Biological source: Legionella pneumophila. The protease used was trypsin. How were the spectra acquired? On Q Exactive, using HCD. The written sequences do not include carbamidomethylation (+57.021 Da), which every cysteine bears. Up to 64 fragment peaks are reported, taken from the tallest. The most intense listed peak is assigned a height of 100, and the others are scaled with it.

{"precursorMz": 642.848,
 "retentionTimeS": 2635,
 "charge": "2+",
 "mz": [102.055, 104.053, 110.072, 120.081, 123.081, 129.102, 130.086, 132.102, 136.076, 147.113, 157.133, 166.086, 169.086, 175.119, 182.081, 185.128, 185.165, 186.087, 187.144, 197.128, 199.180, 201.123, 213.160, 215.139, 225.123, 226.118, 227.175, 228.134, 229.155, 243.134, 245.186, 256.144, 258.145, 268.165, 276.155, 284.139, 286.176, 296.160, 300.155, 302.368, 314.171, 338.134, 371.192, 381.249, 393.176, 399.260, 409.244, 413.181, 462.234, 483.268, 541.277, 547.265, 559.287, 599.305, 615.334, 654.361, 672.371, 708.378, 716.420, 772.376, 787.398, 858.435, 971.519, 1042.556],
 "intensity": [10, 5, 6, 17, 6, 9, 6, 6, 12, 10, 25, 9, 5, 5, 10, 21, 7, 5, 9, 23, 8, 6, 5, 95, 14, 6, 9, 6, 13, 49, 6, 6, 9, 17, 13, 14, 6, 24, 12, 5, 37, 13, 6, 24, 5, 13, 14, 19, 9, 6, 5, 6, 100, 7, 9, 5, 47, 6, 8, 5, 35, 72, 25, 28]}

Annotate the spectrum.
y1 +K	147.11
y2 +E	276.16
y3 +W	462.23
y4 +P	559.29
y5 +L	672.37
y6 +D	787.40
y7 +A	858.44
y8 +L	971.52
y9 +A	1042.56
b2 +EL	243.13
b3 +A	314.17
y1-H2O	129.10
y1-NH3	130.09
y2-H2O	258.15
y4-H2O	541.28
y5-H2O	654.36
b2-H2O	225.12
b3-H2O	296.16
b4-H2O	409.24
a1	102.06
a2	215.14
a3	286.18
internal LA-CO	157.13
internal LA	185.13
internal PW-CO	256.14
internal PW	284.14
internal LAD	300.16
internal ALAD	371.19
internal PWE	413.18

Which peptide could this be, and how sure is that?
ELALADLPWEK (secure, 99%)

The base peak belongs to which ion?
Peak m/z 559.287 -> y4: the last 4 residues (PWEK), charge 1+.

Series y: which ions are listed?
y1, y2, y3, y4, y5, y6, y7, y8 and y9.